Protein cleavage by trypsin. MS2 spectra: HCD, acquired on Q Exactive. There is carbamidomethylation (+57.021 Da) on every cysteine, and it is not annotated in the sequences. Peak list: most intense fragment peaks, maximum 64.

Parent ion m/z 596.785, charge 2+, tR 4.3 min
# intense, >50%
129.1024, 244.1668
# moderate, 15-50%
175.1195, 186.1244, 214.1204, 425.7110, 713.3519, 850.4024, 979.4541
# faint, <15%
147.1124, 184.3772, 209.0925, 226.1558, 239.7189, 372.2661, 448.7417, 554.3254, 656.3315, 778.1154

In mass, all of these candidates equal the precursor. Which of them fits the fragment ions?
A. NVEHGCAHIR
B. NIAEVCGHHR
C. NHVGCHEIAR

The answer is NVEHGCAHIR, option A. Matching b and y ions: 7 for A, 1 for B and 1 for C.

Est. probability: 0.99
Ions assigned:
175.12,y1
186.12,a2
214.12,b2
425.71,y7++
656.33,y5
713.35,y6
850.40,y7
979.45,y8